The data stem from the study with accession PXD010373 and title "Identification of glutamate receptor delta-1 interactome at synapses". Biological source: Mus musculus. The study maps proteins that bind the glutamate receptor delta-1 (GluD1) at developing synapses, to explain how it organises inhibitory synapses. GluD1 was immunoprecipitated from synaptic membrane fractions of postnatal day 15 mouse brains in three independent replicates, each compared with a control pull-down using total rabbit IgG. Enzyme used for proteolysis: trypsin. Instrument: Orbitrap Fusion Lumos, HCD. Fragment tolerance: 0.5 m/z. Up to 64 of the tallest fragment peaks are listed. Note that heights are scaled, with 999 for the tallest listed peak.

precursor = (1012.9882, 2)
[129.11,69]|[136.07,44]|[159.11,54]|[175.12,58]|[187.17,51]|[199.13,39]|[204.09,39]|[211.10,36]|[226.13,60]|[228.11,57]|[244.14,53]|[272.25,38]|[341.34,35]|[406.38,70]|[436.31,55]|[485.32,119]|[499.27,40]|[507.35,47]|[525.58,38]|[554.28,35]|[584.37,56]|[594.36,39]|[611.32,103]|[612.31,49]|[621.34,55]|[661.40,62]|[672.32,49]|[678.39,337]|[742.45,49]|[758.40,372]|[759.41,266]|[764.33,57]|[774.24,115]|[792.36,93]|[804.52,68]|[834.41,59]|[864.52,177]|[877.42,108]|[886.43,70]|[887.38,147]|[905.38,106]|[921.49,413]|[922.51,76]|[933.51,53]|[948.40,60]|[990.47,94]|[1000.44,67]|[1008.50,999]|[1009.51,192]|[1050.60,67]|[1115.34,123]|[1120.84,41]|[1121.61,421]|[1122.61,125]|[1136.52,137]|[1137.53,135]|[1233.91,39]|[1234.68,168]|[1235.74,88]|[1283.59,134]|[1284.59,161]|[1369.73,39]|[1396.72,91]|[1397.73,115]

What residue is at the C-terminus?
Arginine [R].

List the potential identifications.
EGSQNLLFSYQPPQSSSR, 99%

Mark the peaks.
1121.61 [b10-H2O]; 758.40 [y7]; 1136.52 [y10]; 1283.59 [y11]; 611.32 [b6-H2O]; 1396.72 [y12]; 886.43 [y8]; 661.40 [y6]; 175.12 [y1]; 436.31 [y4]; 159.11 [a2]; 244.14 [y2-H2O]; 187.17 [b2]; 742.45 [b7]; 136.07 [imm. Y]; 499.27 [b5-NH3]